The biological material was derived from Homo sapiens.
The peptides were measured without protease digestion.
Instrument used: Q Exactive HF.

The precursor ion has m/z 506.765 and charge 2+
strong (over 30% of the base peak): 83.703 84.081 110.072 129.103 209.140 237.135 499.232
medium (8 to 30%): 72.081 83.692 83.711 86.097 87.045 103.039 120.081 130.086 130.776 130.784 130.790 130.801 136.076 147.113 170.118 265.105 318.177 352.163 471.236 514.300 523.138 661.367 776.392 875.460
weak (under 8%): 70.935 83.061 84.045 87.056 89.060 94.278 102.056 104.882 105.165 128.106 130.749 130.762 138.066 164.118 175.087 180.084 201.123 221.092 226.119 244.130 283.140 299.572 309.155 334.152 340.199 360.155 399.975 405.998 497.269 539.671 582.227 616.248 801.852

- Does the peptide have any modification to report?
  No.

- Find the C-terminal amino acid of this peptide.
  Lysine (K)

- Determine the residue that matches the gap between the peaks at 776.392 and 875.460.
  The spacing comes out at 99.068. That corresponds to valine (V), residue mass 99.068.

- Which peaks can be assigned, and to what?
  - 147.113: y1
- 318.177: y3
- 514.300: y5
- 661.367: y6
- 776.392: y7
- 875.460: y8
- 237.135: b2
- 352.163: b3
- 499.232: b4
- 129.103: y1-H2O
- 130.086: y1-NH3
- 244.130: y2-NH3
- 497.269: y5-NH3
- 334.152: b3-H2O
- 209.140: a2
- 471.236: a4
- 360.155: internal DFP
- 72.081: Imm-V
- 84.081: Imm-K-NH3
- 87.056: Imm-N
- 110.072: Imm-H
- 120.081: Imm-F

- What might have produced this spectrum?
  HVDFPVGNK 99%

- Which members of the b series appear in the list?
  b2, b3 and b4.

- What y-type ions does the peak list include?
  y1, y3, y5, y6, y7 and y8.

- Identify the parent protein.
  G2/M phase-specific E3 ubiquitin-protein ligase (G2E3, Q7L622), residues 657 to 665.

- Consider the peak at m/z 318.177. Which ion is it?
  Peak at m/z 318.177, assigned y3: the last 3 residues (GNK), charge 1+.